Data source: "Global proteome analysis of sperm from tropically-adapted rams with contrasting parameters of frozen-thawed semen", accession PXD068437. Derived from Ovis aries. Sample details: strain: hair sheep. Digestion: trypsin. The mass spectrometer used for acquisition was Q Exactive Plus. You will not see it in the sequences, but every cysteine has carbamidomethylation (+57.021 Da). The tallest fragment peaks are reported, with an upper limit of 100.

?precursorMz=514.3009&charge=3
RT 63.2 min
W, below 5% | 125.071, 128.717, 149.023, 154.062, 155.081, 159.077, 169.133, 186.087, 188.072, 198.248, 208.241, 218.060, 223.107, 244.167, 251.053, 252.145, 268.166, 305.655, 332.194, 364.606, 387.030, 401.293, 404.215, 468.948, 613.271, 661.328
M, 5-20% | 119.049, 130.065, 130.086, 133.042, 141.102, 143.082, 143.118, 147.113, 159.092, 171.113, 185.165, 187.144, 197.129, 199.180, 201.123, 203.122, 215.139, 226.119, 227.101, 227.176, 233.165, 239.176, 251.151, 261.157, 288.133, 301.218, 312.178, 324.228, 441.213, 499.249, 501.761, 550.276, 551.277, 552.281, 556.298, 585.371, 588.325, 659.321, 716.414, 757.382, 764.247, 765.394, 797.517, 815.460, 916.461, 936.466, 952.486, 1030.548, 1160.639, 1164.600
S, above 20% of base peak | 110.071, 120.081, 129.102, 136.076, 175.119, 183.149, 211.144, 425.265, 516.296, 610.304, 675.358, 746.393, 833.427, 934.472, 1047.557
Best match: IGIPIITSASYLHR - 99%
Elemental formula: C71H117N19O19; Mass error: +2.3 ppm; Share of listed intensity explained: 39%; Cleavages seen: 11 of 13; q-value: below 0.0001; Neutral mass: 1539.881 Da; Residues whose order the peaks leave open: I1-G2, I3-P4
Fragment ions:
y8	934.472
y9	1047.557
immonium Y	136.076
immonium H	110.071
y7	833.427
y1	175.119
y5	675.358
y6	746.393
y3	425.265
b2	171.113
y10	1160.639
int IPI	324.228
a2	143.118
y4	588.325
y2	312.178
y8-H2O	916.461
int GIP	268.166